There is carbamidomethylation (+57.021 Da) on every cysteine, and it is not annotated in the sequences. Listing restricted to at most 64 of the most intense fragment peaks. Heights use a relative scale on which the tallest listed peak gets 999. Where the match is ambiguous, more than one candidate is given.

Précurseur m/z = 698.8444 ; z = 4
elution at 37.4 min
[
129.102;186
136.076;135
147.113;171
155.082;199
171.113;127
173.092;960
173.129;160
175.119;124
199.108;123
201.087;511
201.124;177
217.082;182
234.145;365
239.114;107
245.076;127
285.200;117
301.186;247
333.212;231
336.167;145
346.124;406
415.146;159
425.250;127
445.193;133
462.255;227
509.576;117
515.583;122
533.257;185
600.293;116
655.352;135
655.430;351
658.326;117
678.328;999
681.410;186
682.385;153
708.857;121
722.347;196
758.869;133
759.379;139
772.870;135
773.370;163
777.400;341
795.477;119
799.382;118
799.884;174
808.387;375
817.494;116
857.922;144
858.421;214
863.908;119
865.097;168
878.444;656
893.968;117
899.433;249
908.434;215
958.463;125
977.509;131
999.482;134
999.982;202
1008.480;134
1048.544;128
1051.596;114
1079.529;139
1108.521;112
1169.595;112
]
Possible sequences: {"AEPTHVNEEKLEHETAVTVSEEVSK": "secure"}
PTMs: none
Molecular formula: C118H190N32O46
Calculated mass: 2791.3512 Da
Precursor error: -1.0 ppm
Matched intensity: 62%
Cleavages seen: 12 of 24
Protein's organism: Homo sapiens
Neutral mass: 2791.348 Da
Fragment annotation:
  129.10 y1-H2O
  147.11 y1
  171.11 internal AV
  173.09 a2
  173.13 internal VT-CO
  199.11 internal PT
  201.09 b2
  201.12 internal VT
  217.08 internal SE
  234.15 y2
  239.11 internal TH
  333.21 y3
  336.17 internal PTH
  346.12 internal SEE
  445.19 internal VSEE
  462.26 y4
  515.58 y14^3
  678.33 y6
  759.38 y7-H2O
  772.87 y14^2
  773.37 y14^2 isotope
  777.40 y7
  863.91 b15-H2O^2
  878.44 y8
  899.43 b16-H2O^2
  908.43 b16^2
  977.51 y9
  999.48 b18-H2O^2
  999.98 b18-NH3^2
  1008.48 b18^2
  1048.54 y10
  1079.53 y19^2

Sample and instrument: Sample organism: Homo sapiens. Recorded for this sample: clinical group: histologically normal; time: fetal; material: testis; extract: basic reversed-phase peptide fractionation; method: basic reversed-phase fractionation, LTQ Orbitrap Elite; fraction: 05. Which fragmentation method? HCD.